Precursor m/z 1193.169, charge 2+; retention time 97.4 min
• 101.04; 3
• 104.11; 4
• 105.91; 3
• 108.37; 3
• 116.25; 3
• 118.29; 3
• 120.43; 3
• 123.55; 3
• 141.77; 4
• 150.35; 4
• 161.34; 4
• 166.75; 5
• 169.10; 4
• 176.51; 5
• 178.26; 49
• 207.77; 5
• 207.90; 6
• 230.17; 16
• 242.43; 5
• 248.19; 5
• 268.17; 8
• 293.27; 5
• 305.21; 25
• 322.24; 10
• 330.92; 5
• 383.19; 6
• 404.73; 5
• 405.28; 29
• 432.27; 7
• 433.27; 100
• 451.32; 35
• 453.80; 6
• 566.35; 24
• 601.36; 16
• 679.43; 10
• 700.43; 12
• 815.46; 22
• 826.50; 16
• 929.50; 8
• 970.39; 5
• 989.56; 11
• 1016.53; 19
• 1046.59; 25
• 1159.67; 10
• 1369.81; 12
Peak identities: 433.27 b1+ | 451.32 y1+ | 405.28 a1+ | 305.21 cleaved tag | 1046.59 y6+ | 566.35 y2+ | 815.46 b5+ | 1016.53 b8+ | 826.50 y4+ | 601.36 b3+ | 700.43 b4+ | 1369.81 y9+ | 989.56 y5+ | 679.43 y3+ | 1159.67 y7+ | 268.17 int. PAV | 929.50 b7+ | 383.19 int. PAVD | 169.10 int. PA
Match: (+304.21)-QPAVDGGSPILGYFIDK(+304.21)
Est. probability: 99%
Mods: a TMTpro tag on the N-terminus and a TMTpro tag on K17
Chemical formula: C98[13C]14H175N21[15N]4O31
Monoisotopic mass: 2384.3237 Da
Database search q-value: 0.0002

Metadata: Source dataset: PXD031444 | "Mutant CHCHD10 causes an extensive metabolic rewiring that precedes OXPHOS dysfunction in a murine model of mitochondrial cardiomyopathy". Sample from Mus musculus. Peptides were produced with trypsin as the protease. For these measurements the instrument was Orbitrap Fusion Lumos and fragmentation was done by HCD.